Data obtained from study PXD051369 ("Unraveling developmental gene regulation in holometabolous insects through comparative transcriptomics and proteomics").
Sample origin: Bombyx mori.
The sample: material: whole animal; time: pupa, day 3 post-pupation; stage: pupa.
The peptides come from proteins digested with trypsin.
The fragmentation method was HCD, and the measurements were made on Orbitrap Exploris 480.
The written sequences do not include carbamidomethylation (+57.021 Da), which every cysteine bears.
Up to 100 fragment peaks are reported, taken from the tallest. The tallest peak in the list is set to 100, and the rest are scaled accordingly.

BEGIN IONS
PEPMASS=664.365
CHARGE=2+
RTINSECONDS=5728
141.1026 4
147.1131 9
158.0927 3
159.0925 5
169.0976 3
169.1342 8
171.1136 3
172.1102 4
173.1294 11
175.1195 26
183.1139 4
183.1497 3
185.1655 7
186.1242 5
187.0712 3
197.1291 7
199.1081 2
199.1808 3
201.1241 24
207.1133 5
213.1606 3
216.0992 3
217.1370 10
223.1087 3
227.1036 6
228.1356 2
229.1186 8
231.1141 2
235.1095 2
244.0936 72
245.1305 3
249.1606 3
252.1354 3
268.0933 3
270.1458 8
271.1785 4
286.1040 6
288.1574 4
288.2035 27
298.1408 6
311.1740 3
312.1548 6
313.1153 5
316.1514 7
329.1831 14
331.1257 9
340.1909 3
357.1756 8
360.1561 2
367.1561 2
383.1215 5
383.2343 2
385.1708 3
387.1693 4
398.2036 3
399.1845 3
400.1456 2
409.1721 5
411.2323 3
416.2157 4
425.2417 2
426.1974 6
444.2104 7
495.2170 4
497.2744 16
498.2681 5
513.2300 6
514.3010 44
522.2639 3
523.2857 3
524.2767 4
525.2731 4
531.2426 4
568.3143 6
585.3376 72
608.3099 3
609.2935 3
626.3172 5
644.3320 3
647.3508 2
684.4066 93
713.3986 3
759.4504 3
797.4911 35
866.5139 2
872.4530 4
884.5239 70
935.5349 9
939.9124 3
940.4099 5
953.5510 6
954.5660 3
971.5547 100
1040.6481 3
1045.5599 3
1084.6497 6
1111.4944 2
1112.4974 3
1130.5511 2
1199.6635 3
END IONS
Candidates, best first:
- GADLSSLVAPELR (very strong, 99%)
PTMs: none
Chemical formula: C57H98N16O20
Calculated mass: 1326.7143 Da
Share of listed intensity explained: 77%
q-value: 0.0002
Protein match: Very long-chain specific acyl-CoA dehydrogenase, mitochondrial (A0A8R2LU12)
Location: 489-501
Species: Bombyx mori
Measured neutral mass: 1326.715 Da
Order taken from the database: G1-A2, P10-E11
Peak annotations: 141.1026 (AP-CO internal); 158.0927 (y1-NH3); 169.0976 (AP internal); 171.1136 (VA internal); 173.1294 (LS-CO internal); 175.1195 (y1); 183.1139 (LS-H2O internal); 185.1655 (LV-CO internal); 187.0712 (AD internal); 199.1081 (PE-CO internal); 201.1241 (LS internal); 213.1606 (LV internal); 216.0992 (a3); 227.1036 (PE internal); 229.1186 (DL internal); 244.0936 (b3); 270.1458 (LSS-H2O internal); 271.1785 (y2-NH3); 288.1574 (LSS internal); 288.2035 (y2); 298.1408 (APE internal); 316.1514 (DLS internal); 329.1831 (a4); 340.1909 (PEL internal); 357.1756 (b4); 416.2157 (a5); 426.1974 (b5-H2O); 444.2104 (b5); 497.2744 (y4-NH3); 513.2300 (b6-H2O); 514.3010 (y4); 531.2426 (b6); 568.3143 (y5-NH3); 585.3376 (y5); 626.3172 (b7-H2O); 644.3320 (b7); 684.4066 (y6); 797.4911 (y7); 866.5139 (y8-H2O); 884.5239 (y8); 953.5510 (y9-H2O); 971.5547 (y9); 1084.6497 (y10); 1199.6635 (y11)